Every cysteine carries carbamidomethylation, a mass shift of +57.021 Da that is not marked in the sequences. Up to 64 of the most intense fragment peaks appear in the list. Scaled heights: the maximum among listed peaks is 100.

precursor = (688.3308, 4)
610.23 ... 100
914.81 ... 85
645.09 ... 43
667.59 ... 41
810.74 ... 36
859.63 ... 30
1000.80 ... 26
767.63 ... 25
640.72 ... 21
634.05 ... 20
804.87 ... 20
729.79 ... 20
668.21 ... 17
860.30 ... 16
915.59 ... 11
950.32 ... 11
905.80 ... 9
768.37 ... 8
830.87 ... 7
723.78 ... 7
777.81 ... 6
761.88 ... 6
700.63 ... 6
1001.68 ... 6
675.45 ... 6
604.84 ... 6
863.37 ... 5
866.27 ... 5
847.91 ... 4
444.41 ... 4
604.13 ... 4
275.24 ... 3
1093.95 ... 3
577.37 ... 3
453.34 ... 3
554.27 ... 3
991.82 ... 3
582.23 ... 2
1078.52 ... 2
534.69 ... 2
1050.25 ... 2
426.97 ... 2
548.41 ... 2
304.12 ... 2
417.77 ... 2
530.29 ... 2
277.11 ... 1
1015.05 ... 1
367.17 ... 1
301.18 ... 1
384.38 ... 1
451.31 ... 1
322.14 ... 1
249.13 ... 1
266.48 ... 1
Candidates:
* SSFENSVTAPAGNQGHGLDKSEFDKK (confidence 90%)
Mass error: -0.1 ppm
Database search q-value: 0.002
Species: Staphylococcus aureus
Measured neutral mass: 2749.294 Da
Stretches of unproven order: A11-D24
Peaks accounted for: {"275.24": "y2", "610.23": "y17+++", "634.05": "y18+++ or b6-H2O", "667.59": "y19+++", "700.63": "y20+++", "729.79": "y21+++", "767.63": "y22+++", "810.74": "y23+++", "859.63": "y24+++", "866.27": "y16++", "905.80": "y17-H2O++ or y17-NH3++", "914.81": "y17++", "950.32": "y18++", "1000.80": "y19++", "1050.25": "y20++"}

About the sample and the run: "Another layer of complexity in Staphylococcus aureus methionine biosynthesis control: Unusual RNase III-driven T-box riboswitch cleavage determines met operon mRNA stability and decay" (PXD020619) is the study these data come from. The sample is from Staphylococcus aureus subsp. aureus str. Newman. Conditions of this sample: strain: Newman; material: cells; medium: chemically defined medium without methionine; treatment: methionine addition after methionine deprivation; dose: 10 mM methionine. Digestion enzyme: trypsin. The fragment scans are low resolution (about ±0.5 m/z).